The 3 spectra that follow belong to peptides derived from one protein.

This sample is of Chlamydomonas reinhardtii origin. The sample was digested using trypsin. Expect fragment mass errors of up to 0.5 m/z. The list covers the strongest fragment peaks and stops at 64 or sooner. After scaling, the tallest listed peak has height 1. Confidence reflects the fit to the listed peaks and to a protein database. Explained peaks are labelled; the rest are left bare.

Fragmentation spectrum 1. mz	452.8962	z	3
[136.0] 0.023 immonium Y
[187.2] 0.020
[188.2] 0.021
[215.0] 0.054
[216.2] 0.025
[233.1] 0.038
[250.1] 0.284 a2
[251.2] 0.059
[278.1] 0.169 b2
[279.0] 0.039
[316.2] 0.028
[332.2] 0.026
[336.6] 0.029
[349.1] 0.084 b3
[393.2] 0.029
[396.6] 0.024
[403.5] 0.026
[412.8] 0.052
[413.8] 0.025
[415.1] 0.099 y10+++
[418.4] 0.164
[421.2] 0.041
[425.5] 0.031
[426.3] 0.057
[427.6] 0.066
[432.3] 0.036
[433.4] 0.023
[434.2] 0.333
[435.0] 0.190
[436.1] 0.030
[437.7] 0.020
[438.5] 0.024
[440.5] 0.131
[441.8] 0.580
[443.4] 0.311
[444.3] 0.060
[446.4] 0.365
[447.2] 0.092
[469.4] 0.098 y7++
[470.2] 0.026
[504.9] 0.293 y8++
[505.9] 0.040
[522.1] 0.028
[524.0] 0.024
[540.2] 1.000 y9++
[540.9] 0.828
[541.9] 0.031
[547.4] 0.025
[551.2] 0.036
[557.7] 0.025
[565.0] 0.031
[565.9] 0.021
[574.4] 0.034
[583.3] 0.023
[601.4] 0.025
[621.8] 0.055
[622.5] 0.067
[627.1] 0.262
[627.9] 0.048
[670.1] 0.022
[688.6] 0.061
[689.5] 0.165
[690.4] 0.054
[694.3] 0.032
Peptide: NYAALQMDFKR (high, 99%)

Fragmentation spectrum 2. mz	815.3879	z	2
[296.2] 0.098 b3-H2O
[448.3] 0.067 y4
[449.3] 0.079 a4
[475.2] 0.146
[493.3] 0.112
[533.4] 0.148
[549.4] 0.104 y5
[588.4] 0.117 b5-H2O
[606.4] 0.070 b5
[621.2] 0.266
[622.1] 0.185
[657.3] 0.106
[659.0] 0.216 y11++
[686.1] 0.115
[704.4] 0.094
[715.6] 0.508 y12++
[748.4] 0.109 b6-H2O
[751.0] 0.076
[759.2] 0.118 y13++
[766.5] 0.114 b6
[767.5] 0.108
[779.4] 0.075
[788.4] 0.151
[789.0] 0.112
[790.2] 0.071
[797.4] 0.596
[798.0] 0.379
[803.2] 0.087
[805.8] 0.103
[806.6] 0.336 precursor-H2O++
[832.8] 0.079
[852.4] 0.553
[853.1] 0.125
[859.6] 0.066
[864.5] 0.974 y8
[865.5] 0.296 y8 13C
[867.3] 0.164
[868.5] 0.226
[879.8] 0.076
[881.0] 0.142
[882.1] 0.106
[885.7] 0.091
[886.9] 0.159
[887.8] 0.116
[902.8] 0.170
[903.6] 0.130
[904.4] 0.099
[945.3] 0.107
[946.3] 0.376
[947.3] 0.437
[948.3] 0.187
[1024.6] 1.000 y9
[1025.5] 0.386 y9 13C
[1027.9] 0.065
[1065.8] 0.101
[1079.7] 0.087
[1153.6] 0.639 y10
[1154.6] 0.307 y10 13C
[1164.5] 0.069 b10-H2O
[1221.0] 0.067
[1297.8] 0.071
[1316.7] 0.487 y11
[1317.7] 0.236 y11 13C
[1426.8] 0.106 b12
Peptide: ISIYEC[Carbamidomethyl]PSMTMLGK (high, 99%)

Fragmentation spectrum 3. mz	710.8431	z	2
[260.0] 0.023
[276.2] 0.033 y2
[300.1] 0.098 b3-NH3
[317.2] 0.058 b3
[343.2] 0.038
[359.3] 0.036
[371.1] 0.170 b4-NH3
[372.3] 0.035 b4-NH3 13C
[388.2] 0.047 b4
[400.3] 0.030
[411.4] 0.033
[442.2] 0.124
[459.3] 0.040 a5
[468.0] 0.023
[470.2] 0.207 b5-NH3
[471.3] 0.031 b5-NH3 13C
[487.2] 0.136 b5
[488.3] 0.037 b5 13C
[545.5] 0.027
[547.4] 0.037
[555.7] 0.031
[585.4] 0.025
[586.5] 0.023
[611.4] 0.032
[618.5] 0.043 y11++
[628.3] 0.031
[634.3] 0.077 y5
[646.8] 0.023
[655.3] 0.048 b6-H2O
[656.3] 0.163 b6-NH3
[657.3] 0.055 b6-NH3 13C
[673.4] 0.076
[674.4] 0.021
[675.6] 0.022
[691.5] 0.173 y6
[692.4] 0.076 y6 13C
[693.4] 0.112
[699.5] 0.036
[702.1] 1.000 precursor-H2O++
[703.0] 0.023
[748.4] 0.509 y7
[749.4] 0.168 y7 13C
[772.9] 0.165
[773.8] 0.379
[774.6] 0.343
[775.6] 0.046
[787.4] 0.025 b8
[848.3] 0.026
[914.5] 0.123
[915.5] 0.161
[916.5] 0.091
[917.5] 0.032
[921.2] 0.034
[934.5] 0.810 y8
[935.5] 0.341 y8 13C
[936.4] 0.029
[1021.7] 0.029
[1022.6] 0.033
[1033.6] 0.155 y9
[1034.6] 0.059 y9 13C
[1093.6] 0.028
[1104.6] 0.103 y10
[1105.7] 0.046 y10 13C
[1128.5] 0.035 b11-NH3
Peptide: QGMAVWGGPNFTR (high, 99%)

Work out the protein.
Eukaryotic translation initiation factor 3 subunit B (CHLRE_03g190100v5, A8IRV6).

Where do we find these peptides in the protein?
QGMAVWGGPNFTR (241-253), ISIYECPSMTMLGK (350-363), NYAALQMDFKR (675-685).

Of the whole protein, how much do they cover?
Residue count: 38 covered of 718 total (5%).